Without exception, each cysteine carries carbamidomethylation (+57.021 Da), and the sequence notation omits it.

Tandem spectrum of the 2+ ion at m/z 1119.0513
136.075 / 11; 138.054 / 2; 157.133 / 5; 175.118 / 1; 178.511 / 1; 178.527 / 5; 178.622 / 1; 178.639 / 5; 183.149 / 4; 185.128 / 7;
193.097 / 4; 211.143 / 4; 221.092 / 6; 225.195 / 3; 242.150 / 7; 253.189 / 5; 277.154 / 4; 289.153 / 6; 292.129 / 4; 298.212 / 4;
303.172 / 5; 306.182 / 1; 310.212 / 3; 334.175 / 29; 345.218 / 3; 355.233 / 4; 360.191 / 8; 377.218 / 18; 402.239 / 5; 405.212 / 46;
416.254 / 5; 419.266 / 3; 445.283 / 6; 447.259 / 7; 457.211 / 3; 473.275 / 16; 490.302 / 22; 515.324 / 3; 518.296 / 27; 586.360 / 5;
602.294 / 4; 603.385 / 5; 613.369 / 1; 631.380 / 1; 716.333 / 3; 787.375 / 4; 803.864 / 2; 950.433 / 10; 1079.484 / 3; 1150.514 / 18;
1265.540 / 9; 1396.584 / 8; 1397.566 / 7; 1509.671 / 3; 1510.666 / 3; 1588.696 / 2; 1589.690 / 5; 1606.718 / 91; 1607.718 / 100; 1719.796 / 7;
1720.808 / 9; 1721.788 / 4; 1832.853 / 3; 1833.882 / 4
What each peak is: 175.118 is y1 +R, 602.294 is y4 +YYT, 716.333 is y5 +N, 787.375 is y6 +A, 950.433 is y7 +Y, 1079.484 is y8 +E, 1150.514 is y9 +A, 1265.540 is y10 +D, 1396.584 is y11 +M, 1509.671 is y12 +L, 1606.718 is y13 +P, 803.864 is y13++, 1719.796 is y14 +I, 185.128 is b2 +AI, 242.150 is b3 +G, 405.212 is b4 +Y, 518.296 is b5 +L, 631.380 is b6 +I, 1588.696 is y13-H2O, 1589.690 is y13-NH3, 613.369 is b6-H2O, 157.133 is a2, 377.218 is a4, 490.302 is a5, 603.385 is a6, 183.149 is internal IP-CO, 193.097 is internal GY-CO, 211.143 is internal IP, 221.092 is internal GY, 277.154 is internal YL, 334.175 is internal IGY, 447.259 is internal IGYL, 457.211 is internal PLMD, 136.075 is Y immonium, 1510.666 is y12 13C, 1607.718 is y13 13C, 1720.808 is y14 13C
Suggested sequence: AIGYLIPLMDAEYANYYTR - very high
Modifications: none; Share of listed intensity explained: 81%; Cleavages seen: 15 of 18; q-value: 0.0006; From protein: Splicing factor 3B subunit 1 (SF3B1, O75533); Position in protein: 749-767; Species: Homo sapiens

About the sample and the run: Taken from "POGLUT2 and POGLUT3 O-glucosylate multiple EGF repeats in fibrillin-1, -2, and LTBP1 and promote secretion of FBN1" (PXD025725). Origin (species): Homo sapiens. Sample conditions: strain: HEK293T; material: recombinant protein purified from conditioned medium; genotype: wild type; protein: FBN1 N-terminal fragment. The protease here was trypsin. Fragmentation was carried out by HCD, with Q Exactive as the instrument.